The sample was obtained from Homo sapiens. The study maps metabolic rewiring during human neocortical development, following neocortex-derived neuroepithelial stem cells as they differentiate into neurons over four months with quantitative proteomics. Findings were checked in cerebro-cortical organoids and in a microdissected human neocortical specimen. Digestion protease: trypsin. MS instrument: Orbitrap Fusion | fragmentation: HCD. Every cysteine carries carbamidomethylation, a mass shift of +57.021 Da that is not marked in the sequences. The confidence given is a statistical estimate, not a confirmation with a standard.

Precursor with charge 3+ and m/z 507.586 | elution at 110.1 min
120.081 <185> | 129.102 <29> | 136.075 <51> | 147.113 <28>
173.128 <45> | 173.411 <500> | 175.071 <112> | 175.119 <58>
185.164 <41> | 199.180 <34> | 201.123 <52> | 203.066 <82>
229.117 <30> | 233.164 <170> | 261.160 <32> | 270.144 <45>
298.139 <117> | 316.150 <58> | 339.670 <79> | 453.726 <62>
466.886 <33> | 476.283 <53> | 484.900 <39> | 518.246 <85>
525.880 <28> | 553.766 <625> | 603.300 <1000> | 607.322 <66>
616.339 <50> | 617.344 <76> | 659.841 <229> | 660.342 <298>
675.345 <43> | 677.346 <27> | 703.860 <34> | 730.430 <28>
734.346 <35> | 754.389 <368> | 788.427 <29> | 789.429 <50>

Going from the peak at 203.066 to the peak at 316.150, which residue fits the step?
That is a gap of 113.084, so it matches leucine or isoleucine (L/I) (residue mass 113.084).

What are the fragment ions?
175.119: y1 +R
339.670: y5 2+
453.726: y7 2+ +LD
518.246: y8 2+ +E
553.766: y9 2+ +A
603.300: y10 2+ +V
659.841: y11 2+ +I
203.066: b2 +DS
316.150: b3 +I
298.139: b3-H2O
175.071: a2
173.128: internal SI-CO
201.123: internal SI
229.117: internal LD
660.342: y11 2+ isotope

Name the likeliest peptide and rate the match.
DSIVAELDREMSR
Certainty: 0.99

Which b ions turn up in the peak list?
b2 and b3.

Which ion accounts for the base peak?
What appears at m/z 603.300 is y10 2+, namely the last 10 residues (VAELDREMSR), charge 2+.

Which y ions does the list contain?
y1, y5, y7, y8, y9, y10 and y11.